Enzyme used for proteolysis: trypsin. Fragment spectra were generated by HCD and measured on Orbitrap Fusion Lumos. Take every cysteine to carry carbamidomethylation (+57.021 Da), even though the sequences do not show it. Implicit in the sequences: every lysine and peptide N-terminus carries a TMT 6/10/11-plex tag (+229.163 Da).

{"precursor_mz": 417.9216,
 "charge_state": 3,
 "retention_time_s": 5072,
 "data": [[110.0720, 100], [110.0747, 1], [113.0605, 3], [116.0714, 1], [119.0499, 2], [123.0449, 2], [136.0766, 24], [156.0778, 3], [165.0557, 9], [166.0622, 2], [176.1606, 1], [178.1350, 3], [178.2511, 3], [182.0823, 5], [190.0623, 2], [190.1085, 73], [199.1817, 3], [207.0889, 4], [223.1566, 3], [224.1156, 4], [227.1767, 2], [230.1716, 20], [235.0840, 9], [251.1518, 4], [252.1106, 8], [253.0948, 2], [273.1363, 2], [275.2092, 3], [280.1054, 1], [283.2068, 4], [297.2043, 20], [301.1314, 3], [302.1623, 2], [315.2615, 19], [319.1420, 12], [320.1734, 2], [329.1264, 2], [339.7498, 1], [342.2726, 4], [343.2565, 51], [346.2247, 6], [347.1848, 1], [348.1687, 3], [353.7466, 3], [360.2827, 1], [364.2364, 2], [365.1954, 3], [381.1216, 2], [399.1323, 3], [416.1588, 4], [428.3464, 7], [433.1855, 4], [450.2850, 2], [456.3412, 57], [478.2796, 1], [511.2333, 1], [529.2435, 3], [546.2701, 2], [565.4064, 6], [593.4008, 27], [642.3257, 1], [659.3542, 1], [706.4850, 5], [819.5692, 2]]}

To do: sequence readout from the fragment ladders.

The 3+ precursor at m/z 417.9216 corresponds to a neutral mass of 1250.743 Da.

Take water plus a proton (19.018) as the start and read the y series from the C-terminus:
y1 182.0823: +163.0645 = Y
y2 319.1420: +137.0597 = H
y3 433.1855: +114.0435 = N
y4 546.2701: +113.0846 = L/I
y5 659.3542: +113.0841 = L/I
The gap from the last y ion to the whole peptide (MH+) is 592.40, which corresponds to a gap of unknown composition

We read the b series from the N-terminus, starting from a proton (1.007):
b1 343.2565: +342.2492 = L/I with the terminal +229.16
b2 456.3412: +113.0847 = L/I
b3 593.4008: +137.0596 = H
b4 706.4850: +113.0842 = L/I
b5 819.5692: +113.0842 = L/I
Difference between MH+ less water and the last b ion: 414.17 = a gap of unknown composition

The matching peptide is IIHLINHY; 1250.734 Da is its calculated mass. Note that the steps do not separate L from I.

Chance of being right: 99%
What each peak is: y1 182.0823, y2 319.1420, y3 433.1855, y4 546.2701, y5 659.3542, b1 343.2565, b2 456.3412, b3 593.4008, b3^2 297.2043, b4 706.4850, b4^2 353.7466, b5 819.5692, y2-H2O 301.1314, y3-NH3 416.1588, y4-NH3 529.2435, y5-NH3 642.3257, a1 315.2615, a2 428.3464, a3 565.4064, internal LI-CO 199.1817, internal IH-CO 223.1566, internal NH-CO 224.1156, internal LI 227.1767, internal IH 251.1518, internal NH 252.1106, internal IHL 364.2364, internal INH 365.1954, internal HLIN 478.2796, immonium H 110.0720, immonium Y 136.0766, cleaved tag 230.1716